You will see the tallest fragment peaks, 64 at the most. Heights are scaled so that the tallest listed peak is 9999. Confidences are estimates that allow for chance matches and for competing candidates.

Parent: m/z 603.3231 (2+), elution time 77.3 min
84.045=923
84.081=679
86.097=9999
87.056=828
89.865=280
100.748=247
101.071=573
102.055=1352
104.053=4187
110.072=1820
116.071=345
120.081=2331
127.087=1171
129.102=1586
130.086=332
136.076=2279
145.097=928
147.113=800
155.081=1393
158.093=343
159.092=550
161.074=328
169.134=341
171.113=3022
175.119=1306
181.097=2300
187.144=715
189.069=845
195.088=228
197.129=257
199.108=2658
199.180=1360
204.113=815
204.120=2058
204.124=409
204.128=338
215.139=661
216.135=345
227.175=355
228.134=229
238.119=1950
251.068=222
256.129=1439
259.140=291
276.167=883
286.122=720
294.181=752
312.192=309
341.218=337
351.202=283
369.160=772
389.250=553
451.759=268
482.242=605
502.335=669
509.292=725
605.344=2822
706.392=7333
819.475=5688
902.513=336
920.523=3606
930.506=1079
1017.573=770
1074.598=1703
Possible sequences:
* MGPTLTCLITR | high
Molecular formula: C51H92N14O15S2
Bond coverage: 10 of 10
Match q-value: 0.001
Residues whose order the peaks leave open: none
Peak annotations: imm L/I (86.097), imm M (104.053), GP-CO internal (127.087), GP internal (155.081), y1-NH3 (158.093), a2 (161.074), PT-CO internal (171.113), y1 (175.119), PT-H2O internal (181.097), TL-CO internal (187.144), b2 (189.069), TL-H2O internal (197.129), PT internal (199.108), LI-CO internal (199.180), TL internal (215.139), LI internal (227.175), GPT-H2O internal (238.119), GPT internal (256.129), y2-NH3 (259.140), y2 (276.167), b3 (286.122), PTL-H2O internal (294.181), PTL internal (312.192), b4-H2O (369.160), y3 (389.250), y8-H2O^2 (451.759), b5-H2O (482.242), y4 (502.335), y9^2 (509.292), y5 (605.344), y6 (706.392), y7 (819.475), y8-H2O (902.513), y8 (920.523), y9 (1017.573), y10 (1074.598)

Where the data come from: Proteins were subjected to digestion with trypsin. Run on Q Exactive.